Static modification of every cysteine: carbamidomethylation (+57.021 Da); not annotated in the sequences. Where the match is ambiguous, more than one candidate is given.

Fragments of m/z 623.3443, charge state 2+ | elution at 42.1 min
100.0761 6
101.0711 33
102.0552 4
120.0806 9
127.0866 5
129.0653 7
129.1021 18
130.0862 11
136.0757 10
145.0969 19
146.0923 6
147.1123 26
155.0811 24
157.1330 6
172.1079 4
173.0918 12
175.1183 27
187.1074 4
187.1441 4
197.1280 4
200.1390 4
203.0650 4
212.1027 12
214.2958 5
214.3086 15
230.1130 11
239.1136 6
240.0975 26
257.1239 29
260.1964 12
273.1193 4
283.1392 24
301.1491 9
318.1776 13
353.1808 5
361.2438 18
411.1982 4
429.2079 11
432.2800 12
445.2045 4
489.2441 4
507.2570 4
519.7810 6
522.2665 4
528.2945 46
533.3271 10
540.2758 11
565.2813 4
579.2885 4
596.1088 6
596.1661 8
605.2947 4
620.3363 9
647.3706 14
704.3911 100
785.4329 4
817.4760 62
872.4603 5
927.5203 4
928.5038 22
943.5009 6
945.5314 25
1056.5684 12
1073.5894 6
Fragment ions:
ion	m/z
y1 +K	147.1123
y2 +I	260.1964
y3 +T	361.2438
y4 +A	432.2800
y5 +T	533.3271
y6 +N	647.3706
y7 +G	704.3911
y8 +L	817.4760
y9 +Q	945.5314
y10 +Q	1073.5894
b2 +AT	173.0918
b3 +Q	301.1491
b4 +Q	429.2079
y1-H2O	129.1021
y1-NH3	130.0862
y9-H2O	927.5203
y9-NH3	928.5038
y10-NH3	1056.5684
y10-H2O++	528.2945
b2-H2O	155.0811
b3-H2O	283.1392
b4-H2O	411.1982
a2	145.0969
int. TQ-H2O	212.1027
int. TQ	230.1130
int. QQ	257.1239
int. GNT	273.1193
imm. Q	101.0711
Peptide matches:
1. ATQQLGNTATIK - 0.99
Mods: none; Formula: C52H92N16O19; Calculated mass: 1244.6725 Da; Intensity explained: 70%; Cleavages seen: 10 of 11; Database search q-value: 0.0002; Neutral mass: 1244.674 Da

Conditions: Enzymatic digestion was performed using trypsin. Instrument for these spectra: Q Exactive HF.